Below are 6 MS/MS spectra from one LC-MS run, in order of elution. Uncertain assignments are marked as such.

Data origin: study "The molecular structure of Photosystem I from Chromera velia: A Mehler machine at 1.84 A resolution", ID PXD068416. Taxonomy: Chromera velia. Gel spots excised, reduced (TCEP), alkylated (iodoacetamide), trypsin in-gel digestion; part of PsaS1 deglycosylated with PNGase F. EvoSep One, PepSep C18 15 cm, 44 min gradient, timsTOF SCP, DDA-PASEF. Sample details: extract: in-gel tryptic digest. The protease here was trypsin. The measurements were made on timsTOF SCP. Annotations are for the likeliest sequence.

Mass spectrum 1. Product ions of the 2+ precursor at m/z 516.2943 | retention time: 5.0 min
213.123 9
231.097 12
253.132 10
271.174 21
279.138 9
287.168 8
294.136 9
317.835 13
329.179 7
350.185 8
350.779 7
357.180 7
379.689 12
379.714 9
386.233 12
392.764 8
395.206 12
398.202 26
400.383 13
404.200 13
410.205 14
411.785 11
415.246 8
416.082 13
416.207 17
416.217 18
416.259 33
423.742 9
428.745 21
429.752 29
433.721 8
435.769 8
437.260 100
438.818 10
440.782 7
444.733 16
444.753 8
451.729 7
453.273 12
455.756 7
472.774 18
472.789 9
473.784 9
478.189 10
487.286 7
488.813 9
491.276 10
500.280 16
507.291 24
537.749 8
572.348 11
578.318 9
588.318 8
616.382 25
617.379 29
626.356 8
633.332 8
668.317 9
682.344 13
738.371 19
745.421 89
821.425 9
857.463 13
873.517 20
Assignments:
416.259,y3
616.382,y5
745.421,y6
873.517,y7
437.260,y7^2
472.774,y8^2
287.168,b3
416.217,b4
857.463,b8
271.174,y2-17
500.280,y4-17
428.745,y7-17^2
398.202,b4-18
507.291,precursor-18^2
329.179,int. AKE
Proposed peptide: SAKEVTQLR
Certainty: 99%
Modifications: none | Elemental formula: C43H78N14O15 | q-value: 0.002 | Cleavage: one end was not made by the enzyme | Stretches of unproven order: V5-T6, Q7-L8

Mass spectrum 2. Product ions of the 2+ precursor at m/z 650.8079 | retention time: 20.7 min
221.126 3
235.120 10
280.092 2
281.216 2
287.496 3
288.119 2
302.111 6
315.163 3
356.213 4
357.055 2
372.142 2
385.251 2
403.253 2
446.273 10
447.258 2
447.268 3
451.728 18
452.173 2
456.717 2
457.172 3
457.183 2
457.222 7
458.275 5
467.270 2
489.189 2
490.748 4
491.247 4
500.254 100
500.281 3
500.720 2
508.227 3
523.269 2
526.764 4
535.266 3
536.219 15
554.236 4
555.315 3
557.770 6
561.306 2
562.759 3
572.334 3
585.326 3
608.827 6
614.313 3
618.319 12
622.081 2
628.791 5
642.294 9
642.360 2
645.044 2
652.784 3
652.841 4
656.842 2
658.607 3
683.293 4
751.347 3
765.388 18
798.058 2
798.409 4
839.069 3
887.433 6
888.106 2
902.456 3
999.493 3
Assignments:
446.273,y4
561.306,y5
618.319,y6
765.388,y7
902.456,y8
451.728,y8^2
999.493,y9
500.254,y9^2
557.770,y10^2
302.111,b2
536.219,b4
683.293,b5
491.247,y9-18^2
508.227,a4
642.294,precursor-17^2
235.120,int. PH
457.183,int. HFGD
554.236,int. PHFGD
Proposed peptide: WDPHFGDALSR
Certainty: 99%
Modifications: none | Elemental formula: C59H81N17O17 | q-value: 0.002 | Cleavage: one end was not made by the enzyme | Stretches of unproven order: A8-R11

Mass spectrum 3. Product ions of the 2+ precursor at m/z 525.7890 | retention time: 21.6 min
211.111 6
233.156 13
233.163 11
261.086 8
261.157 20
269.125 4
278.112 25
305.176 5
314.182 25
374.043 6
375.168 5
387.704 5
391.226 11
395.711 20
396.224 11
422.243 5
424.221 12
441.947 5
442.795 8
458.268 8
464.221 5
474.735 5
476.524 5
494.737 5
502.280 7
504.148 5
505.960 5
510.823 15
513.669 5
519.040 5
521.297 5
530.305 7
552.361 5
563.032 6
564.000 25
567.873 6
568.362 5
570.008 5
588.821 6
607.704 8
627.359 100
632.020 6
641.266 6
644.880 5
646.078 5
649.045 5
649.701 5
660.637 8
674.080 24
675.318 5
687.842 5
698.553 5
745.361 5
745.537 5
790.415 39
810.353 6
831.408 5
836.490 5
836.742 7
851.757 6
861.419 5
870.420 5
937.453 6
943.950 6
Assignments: no ion series assigned
Proposed peptide: no reliable match

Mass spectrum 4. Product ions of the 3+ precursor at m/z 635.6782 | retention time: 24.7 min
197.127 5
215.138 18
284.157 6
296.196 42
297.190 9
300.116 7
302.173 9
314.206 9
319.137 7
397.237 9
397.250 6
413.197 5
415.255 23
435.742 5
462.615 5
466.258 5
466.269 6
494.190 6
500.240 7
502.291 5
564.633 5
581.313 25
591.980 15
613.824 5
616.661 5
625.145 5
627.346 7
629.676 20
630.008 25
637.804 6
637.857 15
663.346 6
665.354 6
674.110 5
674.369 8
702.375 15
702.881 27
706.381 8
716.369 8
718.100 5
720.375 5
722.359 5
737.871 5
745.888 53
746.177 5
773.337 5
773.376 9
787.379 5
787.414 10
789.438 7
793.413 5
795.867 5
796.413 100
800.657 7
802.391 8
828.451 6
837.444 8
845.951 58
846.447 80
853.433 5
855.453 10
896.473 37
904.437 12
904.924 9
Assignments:
581.313,y9^2
637.857,y10^2
702.375,y11^2
745.888,y12^2
796.413,y13^2
845.951,y14^2
896.473,y15^2
215.138,b2
314.206,b3
415.255,b4
502.291,b5
855.453,y6-17
787.414,y13-18^2
837.444,y14-17^2
197.127,b2-18
296.196,b3-18
397.250,b4-18
629.676,precursor-18^3
630.008,precursor-17^3
302.173,int. TVT
846.447,y14^2+i
Proposed peptide: ITVTSELSTTQRLWNR
Certainty: 90%
Modifications: none | Elemental formula: C82H137N25O27 | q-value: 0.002 | Cleavage: one end was not made by the enzyme | Stretches of unproven order: S8-R16

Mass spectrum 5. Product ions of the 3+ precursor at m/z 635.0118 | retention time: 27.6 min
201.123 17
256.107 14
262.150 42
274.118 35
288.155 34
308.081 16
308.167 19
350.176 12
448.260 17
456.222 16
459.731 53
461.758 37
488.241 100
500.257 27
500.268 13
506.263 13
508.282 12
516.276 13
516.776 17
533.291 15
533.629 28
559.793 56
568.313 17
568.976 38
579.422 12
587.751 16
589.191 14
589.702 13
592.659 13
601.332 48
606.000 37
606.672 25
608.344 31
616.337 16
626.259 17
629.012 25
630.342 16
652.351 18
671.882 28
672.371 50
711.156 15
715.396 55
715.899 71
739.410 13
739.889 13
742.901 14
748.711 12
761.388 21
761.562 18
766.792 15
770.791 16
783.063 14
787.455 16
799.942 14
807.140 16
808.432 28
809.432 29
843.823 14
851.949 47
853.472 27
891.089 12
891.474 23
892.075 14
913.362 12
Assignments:
262.150,y2
488.241,y4
601.332,y5
672.371,y6
461.758,y8^2
671.882,y12^2
715.396,y13^2
808.432,y14^2
851.949,y15^2
606.000,y16^3
201.123,b2
288.155,b3
559.793,b10^2
616.337,b11^2
456.222,b4-18
629.012,precursor-18^3
715.899,y13^2+i
Proposed peptide: SLSWSGHLIHIAIPESR
Certainty: 99%
Modifications: none | Elemental formula: C86H135N25O24 | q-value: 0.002 | Cleavage: one end was not made by the enzyme | Stretches of unproven order: G6-I9, P14-E15, S16-R17

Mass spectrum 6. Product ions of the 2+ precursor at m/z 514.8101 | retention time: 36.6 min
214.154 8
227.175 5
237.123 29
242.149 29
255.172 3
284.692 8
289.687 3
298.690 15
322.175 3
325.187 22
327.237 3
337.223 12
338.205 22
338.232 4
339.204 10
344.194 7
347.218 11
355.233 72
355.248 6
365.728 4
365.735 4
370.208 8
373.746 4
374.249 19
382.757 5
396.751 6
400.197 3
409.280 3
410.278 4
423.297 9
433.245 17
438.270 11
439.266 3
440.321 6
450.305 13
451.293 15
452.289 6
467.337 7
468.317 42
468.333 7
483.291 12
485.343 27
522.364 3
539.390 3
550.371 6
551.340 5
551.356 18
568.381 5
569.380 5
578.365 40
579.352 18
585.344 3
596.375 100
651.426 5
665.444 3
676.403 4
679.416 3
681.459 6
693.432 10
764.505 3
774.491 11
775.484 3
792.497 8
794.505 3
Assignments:
237.123,y2
433.245,y4
242.149,b2
355.233,b3
468.317,b4
596.375,b5
693.432,b6
792.497,b7
337.223,b3-18
338.205,b3-17
450.305,b4-18
451.293,b4-17
578.365,b5-18
579.352,b5-17
676.403,b6-17
774.491,b7-18
214.154,a2
327.237,a3
440.321,a4
568.381,a5
764.505,a7
227.175,int. IL
325.187,int. QPV
339.204,int. LQP
344.194,int. PVF
438.270,int. LQPV
452.289,int. LLQP
Proposed peptide: QILLQPVFA
Certainty: 99%
Modifications: none | Elemental formula: C50H81N11O12 | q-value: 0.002 | Cleavage: one end was not made by the enzyme | Stretches of unproven order: Q1-I2, F8-A9